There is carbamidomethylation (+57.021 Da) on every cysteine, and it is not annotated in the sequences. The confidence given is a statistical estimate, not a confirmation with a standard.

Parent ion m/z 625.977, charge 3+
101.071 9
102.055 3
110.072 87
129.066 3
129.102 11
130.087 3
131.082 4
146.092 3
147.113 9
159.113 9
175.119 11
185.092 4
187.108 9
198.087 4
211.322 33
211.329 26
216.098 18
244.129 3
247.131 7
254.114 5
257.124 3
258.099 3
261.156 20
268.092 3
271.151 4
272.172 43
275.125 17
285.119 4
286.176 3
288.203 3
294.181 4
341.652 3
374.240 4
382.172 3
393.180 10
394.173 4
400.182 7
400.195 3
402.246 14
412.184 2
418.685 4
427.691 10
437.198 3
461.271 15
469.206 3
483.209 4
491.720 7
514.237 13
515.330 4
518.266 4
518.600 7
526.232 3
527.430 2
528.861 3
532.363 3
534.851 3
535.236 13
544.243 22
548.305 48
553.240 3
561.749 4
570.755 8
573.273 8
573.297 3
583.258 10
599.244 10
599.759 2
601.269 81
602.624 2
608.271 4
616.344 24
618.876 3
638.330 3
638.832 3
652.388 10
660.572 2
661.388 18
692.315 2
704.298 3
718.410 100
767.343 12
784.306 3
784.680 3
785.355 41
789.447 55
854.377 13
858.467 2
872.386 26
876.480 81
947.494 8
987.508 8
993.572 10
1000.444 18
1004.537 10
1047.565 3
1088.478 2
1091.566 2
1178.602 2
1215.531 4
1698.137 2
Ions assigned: immonium Q (101.071), immonium E (102.055), int(AG) (129.066), y1-H2O (129.102), y1-NH3 (130.087), y2 2+ (131.082), y1 (147.113), int(SP) (185.092), int(SQ-H2O) (198.087), int(SQ) (216.098), y2-NH3 (244.129), y2 (261.156), b2 (271.151), y3 (374.240), b7 2+ (393.180), int(PSSQ) (400.182), b3 (400.195), b8-H2O 2+ (427.691), y4 (461.271), b9-H2O 2+ (491.720), b4 (514.237), b10-H2O 2+ (535.236), b10 2+ (544.243), y5 (548.305), b11-H2O 2+ (570.755), a5 (573.273), b5-H2O (583.258), b12-NH3 2+ (599.759), b5 (601.269), b12 2+ (608.271), y13 2+ (638.330), y13 2+ M+1 (638.832), y6 (661.388), y7 (718.410), b7-H2O (767.343), b7 (785.355), y8 (789.447), b8-H2O (854.377), y9-H2O (858.467), b8 (872.386), y9 (876.480), y10-NH3 (987.508), b9 (1000.444), y10 (1004.537), y11 (1091.566), y12 (1178.602), b12 (1215.531)
ID: NRENSPSSQSAGLSSINK
P(correct): 0.99
PTMs: none
Chemical formula: C74H126N26O31
Theoretical neutral mass: 1874.9082 Da
Share of listed intensity explained: 63%
Cleavages seen: 16 of 17
Source protein: Zinc finger protein 106 (ZNF106, Q9H2Y7)
Measured neutral mass: 1874.909 Da

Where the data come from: The sample was taken from Homo sapiens. The protein sample was treated with trypsin for digestion. The peptide ions were fragmented by HCD.